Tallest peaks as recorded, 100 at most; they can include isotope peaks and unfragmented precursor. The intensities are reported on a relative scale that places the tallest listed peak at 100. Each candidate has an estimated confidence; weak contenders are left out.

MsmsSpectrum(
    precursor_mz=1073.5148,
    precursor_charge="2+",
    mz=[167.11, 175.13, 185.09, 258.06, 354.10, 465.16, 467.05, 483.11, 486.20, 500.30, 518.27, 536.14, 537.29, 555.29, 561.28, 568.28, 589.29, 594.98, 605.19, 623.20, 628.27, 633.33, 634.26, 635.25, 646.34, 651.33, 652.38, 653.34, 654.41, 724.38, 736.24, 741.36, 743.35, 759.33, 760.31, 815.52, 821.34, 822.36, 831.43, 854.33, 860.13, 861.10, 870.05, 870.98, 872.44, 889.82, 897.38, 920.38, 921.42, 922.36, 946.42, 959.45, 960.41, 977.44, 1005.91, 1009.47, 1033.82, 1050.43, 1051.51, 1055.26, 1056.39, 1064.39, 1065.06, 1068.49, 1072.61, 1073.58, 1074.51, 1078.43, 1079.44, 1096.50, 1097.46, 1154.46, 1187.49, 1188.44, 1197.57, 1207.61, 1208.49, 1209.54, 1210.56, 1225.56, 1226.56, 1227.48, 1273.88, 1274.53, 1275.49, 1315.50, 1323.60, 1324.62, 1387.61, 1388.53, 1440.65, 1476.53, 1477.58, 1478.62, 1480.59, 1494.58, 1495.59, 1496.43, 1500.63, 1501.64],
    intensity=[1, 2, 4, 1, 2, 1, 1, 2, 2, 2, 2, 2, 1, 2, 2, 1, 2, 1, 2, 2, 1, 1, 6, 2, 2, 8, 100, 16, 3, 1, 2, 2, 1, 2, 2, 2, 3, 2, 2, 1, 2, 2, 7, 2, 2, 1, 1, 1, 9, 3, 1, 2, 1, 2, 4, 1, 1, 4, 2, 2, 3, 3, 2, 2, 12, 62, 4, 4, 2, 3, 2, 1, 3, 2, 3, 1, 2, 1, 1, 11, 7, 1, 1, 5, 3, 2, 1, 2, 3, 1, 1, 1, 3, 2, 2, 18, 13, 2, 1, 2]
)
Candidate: SSGQSAQLLSHEPGDPPC[+57.0215]LR[+10.0083]
Estimated confidence: firm
Modifications: carbamidomethylation on C18 and a heavy SILAC label on R20
Formula: C82[13C]6H142N24[15N]4O32S
Theoretical neutral mass: 2145.0148 Da
Mass error: +0.1 ppm
Bonds covered: 8 of 19
Protein: Nuclear pore complex protein Nup93 (NUP93, Q8N1F7)
Position in protein: 505-524
Species: Homo sapiens
Peak assignments: 185.09 = y1+ | 500.30 = b6-H2O+ | 518.27 = b6+ | 634.26 = y5-H2O+ | 652.38 = y5+ | 653.34 = y5+ 13C | 741.36 = b8-H2O+ | 759.33 = b8+ | 872.44 = b9+ | 921.42 = y8+ | 922.36 = y8+ 13C | 959.45 = b10+ | 960.41 = b10+ 13C | 1050.43 = y9+ | 1051.51 = y9+ 13C | 1064.39 = precursor-H2O++ | 1078.43 = b11-H2O+ | 1096.50 = b11+ | 1097.46 = b11+ 13C | 1187.49 = y10+ | 1188.44 = y10+ 13C | 1197.57 = a12+ | 1225.56 = b12+ | 1226.56 = b12+ 13C | 1274.53 = y11+ | 1275.49 = y11+ 13C | 1387.61 = y12+ | 1388.53 = y12+ 13C | 1477.58 = b15-NH3+ | 1478.62 = b15-NH3+ 13C | 1494.58 = b15+ | 1495.59 = b15+ 13C

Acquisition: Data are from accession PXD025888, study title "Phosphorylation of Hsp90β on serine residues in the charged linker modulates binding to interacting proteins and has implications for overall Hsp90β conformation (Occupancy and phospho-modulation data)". Sample source (organism): Homo sapiens. The peptides were measured on Orbitrap Fusion. MS2 resolution: low (0.5 m/z tolerance).